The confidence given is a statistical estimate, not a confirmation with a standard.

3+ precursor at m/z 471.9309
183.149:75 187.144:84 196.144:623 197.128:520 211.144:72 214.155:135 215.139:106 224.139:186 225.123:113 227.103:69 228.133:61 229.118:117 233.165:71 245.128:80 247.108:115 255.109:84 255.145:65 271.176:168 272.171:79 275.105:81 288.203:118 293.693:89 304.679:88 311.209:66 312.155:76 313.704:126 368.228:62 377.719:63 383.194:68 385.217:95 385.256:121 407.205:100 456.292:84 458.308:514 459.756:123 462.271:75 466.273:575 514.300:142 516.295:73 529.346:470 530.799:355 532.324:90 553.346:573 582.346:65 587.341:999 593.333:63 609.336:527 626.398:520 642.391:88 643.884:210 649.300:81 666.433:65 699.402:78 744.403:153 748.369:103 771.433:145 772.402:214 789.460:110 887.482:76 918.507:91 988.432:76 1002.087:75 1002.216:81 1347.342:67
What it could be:
1) [Glu->pyro-Glu]-ELSAIFEKELPR (50%)
Explained peaks: a2+ at 197.128 | b2+ at 225.123 | y2-NH3+ at 255.145 | y2+ at 272.171 | b3+ at 312.155 | y3-NH3+ at 368.228 | b4+ at 383.194 | y3+ at 385.256 | y7++ at 459.756 | y4+ at 514.300 | y8++ at 516.295 | y5+ at 642.391 | y6+ at 771.433 | b7+ at 772.402 | y7+ at 918.507

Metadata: In terms of species, the sample is from Chlorobaculum tepidum TLS. Experimental condition: material: whole cell lysate; time: 40 hours post incubation. The digestion used trypsin. Tandem mass spectra were obtained by HCD.